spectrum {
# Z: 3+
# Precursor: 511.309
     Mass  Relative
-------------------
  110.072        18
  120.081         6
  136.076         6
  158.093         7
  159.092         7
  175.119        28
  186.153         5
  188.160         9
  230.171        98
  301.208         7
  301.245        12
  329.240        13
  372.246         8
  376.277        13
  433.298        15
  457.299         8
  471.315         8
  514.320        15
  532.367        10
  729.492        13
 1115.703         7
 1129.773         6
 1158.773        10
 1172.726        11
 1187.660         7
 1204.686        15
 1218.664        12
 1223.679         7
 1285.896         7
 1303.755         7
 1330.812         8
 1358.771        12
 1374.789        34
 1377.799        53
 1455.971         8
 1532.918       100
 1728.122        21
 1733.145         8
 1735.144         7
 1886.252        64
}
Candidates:
1) [+229.1629]-VQGVGSK[+229.1629]GWR (confidence 90%)
Modifications: a TMT 6/10/11-plex tag on the N-terminus and a TMT 6/10/11-plex tag on K7
Molecular formula: C63[13C]8H116N18[15N]2O17
Calculated mass: 1530.9036 Da
Share of listed intensity explained: 27%
Bond coverage: 4 of 9
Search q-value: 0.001
Source protein: ADP-ribosylation factor GTPase-activating protein 1 (ARFGAP1, Q8N6T3)
Residues: 279-288
Neutral mass: 1530.905 Da
Fragment assignments: 175.119 is y1 +R, 329.240 is b1 +[+229.1629]-V, 457.299 is b2 +Q, 514.320 is b3 +G, 158.093 is y1-NH3, 301.245 is a1, 159.092 is immonium W, 230.171 is cleaved tag

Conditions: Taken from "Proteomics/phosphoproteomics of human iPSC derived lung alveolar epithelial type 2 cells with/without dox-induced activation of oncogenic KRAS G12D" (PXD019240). Species sampled: Homo sapiens. Sample details: strain: iPSC line with NKX2-1 GFP and SFTPC tdTomato reporters; material: iPSC-derived alveolar epithelial type 2 cells; genotype: doxycycline-inducible KRAS G12D in AAVS1; extract: whole proteome; tmt mix: doxycycline vs vehicle. Enzyme: trypsin. Instrument used: Q Exactive HF-X. Multiply charged fragments may be listed at their singly charged m/z, since the data were charge-deconvoluted.